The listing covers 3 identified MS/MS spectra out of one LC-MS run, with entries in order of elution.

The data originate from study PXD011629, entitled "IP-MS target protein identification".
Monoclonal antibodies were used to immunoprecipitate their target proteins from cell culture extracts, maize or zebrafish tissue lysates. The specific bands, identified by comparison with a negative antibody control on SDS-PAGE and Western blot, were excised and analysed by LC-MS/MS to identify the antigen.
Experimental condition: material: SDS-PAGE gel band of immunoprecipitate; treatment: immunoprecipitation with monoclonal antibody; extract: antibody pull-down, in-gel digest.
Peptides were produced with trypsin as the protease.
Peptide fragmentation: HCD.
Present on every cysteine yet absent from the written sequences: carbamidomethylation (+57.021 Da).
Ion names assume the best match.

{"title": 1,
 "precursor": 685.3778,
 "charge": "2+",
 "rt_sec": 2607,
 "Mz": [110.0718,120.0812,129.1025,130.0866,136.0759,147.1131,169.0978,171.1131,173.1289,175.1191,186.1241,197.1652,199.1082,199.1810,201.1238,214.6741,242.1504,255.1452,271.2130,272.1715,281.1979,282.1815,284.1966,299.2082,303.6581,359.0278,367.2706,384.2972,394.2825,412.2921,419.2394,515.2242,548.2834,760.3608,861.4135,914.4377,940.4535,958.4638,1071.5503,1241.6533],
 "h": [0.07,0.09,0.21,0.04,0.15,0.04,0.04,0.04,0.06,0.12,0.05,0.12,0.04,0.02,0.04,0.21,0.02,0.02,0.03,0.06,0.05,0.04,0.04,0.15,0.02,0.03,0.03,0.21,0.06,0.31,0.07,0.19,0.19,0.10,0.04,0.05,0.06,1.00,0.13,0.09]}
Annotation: 175.1191 = y1, 272.1715 = y2, 419.2394 = y3, 548.2834 = y4, 760.3608 = y6, 861.4135 = y7, 958.4638 = y8, 1071.5503 = y9, 1241.6533 = y11, 186.1241 = b2, 299.2082 = b3, 412.2921 = b4, 255.1452 = y2-NH3, 940.4535 = y8-H2O, 169.0978 = b2-NH3, 281.1979 = b3-H2O, 282.1815 = b3-NH3, 394.2825 = b4-H2O, 271.2130 = a3, 384.2972 = a4, 171.1131 = int GL, 199.1082 = int PT, 284.1966 = int GLL, 120.0812 = imm F
Ranked matches: {"KGLLPTPDEFPR": 0.99}
Calculated monoisotopic mass: 1368.7402 Da | Explained intensity: 70% | Taxon: Homo sapiens

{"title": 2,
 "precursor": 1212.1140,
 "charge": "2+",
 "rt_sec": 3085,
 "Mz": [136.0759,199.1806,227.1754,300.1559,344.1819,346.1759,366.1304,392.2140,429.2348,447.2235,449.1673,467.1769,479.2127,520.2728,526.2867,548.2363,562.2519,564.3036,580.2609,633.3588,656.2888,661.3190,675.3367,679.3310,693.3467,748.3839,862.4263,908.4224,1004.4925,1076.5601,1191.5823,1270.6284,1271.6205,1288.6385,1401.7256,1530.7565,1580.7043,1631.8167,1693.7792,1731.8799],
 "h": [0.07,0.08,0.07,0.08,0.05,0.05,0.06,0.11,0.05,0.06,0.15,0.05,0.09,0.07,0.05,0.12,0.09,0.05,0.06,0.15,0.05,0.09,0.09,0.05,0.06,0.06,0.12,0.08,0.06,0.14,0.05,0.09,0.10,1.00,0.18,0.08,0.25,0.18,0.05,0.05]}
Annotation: 392.2140 = y4, 520.2728 = y5, 633.3588 = y6, 748.3839 = y7, 862.4263 = y8, 1076.5601 = y10, 1191.5823 = y11, 1288.6385 = y12, 1401.7256 = y13, 1530.7565 = y14, 1631.8167 = y15, 227.1754 = b2, 429.2348 = b4, 693.3467 = b6, 1270.6284 = y12-H2O, 1271.6205 = y12-NH3, 675.3367 = b6-H2O, 1004.4925 = b9-H2O, 199.1806 = a2, 344.1819 = int TEI, 366.1304 = int SDY, 467.1769 = int SDYT, 479.2127 = int ISDY, 656.2888 = int PDTIND, 136.0759 = imm Y
Ranked matches: {"LISDYTVTEIPDTINDLQGSTK": 0.99}
Calculated monoisotopic mass: 2422.2115 Da | Explained intensity: 71% | Taxon: Homo sapiens

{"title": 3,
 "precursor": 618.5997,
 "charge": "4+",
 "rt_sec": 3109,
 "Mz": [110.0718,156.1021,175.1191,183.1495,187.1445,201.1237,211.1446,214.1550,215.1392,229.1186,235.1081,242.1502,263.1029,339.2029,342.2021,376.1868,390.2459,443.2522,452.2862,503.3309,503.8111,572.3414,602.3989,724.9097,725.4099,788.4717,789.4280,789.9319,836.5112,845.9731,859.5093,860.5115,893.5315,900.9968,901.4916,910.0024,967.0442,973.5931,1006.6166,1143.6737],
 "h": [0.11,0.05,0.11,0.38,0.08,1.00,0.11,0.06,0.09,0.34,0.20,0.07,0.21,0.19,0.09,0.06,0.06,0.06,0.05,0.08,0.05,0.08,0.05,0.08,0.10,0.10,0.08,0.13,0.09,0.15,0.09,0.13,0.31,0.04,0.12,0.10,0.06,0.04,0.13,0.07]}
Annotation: 175.1191 = y1, 390.2459 = y3, 503.3309 = y4, 602.3989 = y5, 836.5112 = y7, 893.5315 = y8, 1006.6166 = y9, 503.8111 = y9(2+), 1143.6737 = y10, 572.3414 = y10(2+), 724.9097 = y13(2+), 789.4280 = y14(2+), 845.9731 = y15(2+), 910.0024 = y16(2+), 229.1186 = b2, 342.2021 = b3, 443.2522 = b4, 789.9319 = b14(2+), 900.9968 = y16-H2O(2+), 901.4916 = y16-NH3(2+), 201.1237 = a2, 183.1495 = int PI-CO, 187.1445 = int LT-CO, 211.1446 = int PI, 214.1550 = int IQ-CO, 215.1392 = int LT, 235.1081 = int AY, 242.1502 = int IQ, 339.2029 = int PIQ, 452.2862 = int PIQI, 110.0718 = imm H, 725.4099 = y13(2+) 13C
Ranked matches: {"DILTPIQIEAAYHLGPHVISKR": 0.99}
Calculated monoisotopic mass: 2470.3696 Da | Explained intensity: 86% | Taxon: Homo sapiens